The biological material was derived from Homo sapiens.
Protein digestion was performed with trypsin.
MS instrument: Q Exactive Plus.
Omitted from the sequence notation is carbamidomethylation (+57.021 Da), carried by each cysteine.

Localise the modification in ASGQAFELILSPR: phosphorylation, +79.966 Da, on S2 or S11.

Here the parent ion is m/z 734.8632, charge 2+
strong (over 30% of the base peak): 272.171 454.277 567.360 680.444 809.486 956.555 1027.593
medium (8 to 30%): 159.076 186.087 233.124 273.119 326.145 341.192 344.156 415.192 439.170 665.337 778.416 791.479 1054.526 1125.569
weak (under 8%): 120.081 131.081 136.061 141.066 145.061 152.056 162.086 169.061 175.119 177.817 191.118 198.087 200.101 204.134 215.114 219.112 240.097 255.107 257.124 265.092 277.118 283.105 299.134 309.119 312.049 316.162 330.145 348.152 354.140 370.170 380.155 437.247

The modification sits at S11, so the peptide is ASGQAFELILS(+79.97)PR. b2 at 159.076, b4 at 344.156 and y6 at 778.416 can be explained by S11 but not by S2.

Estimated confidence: 0.99
Fragment annotation: 175.119 y1, 272.171 y2, 439.170 y3, 665.337 y5, 778.416 y6, 1054.526 y8, 1125.569 y9, 159.076 b2, 344.156 b4, 415.192 b5, 341.192 y3-H3PO4, 454.277 y4-H3PO4, 567.360 y5-H3PO4, 680.444 y6-H3PO4, 809.486 y7-H3PO4, 956.555 y8-H3PO4, 1027.593 y9-H3PO4, 141.066 b2-H2O, 198.087 b3-H2O, 326.145 b4-H2O, 131.081 a2, 316.162 a4, 145.061 int SG, 186.087 int GQ, 191.118 int AF-CO, 200.101 int QA, 219.112 int AF, 255.107 int SGQ-H2O, 257.124 int GQA, 273.119 int SGQ, 277.118 int FE, 330.145 int AFE-H2O, 348.152 int AFE, 120.081 imm. F